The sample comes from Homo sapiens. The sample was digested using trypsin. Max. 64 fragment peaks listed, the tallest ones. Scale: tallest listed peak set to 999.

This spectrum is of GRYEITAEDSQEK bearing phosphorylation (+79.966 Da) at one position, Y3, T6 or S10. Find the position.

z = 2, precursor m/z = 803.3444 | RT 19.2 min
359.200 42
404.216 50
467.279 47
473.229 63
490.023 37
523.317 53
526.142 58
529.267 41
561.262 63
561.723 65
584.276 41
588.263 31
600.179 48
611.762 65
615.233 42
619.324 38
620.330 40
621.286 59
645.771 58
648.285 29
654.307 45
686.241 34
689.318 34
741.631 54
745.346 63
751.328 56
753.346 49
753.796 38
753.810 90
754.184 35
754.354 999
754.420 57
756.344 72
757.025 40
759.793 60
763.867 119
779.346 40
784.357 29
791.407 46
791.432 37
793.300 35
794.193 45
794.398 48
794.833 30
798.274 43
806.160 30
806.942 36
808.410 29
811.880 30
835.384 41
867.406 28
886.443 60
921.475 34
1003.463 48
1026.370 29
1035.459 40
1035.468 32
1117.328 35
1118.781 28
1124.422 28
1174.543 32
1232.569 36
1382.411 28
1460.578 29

A modification at S10 accounts for y5 at 686.241, b7 at 791.407 and b9 at 1035.468, whereas one at T6 does not. Localization to S10 is in line with b5 at 619.324, y5 at 686.241 and b7 at 791.407; localization to Y3 is not. The site is S10, that is, GRYEITAEDS[Phospho]QEK.

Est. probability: 0.99
Interpreted peaks:
m/z 404.216: y3
m/z 686.241: y5
m/z 619.324: b5
m/z 791.407: b7
m/z 1035.468: b9
m/z 473.229: y4-H3PO4
m/z 588.263: y5-H3PO4
m/z 1232.569: b11-H3PO4
m/z 754.354: parent-H3PO4++
m/z 794.833: parent-NH3++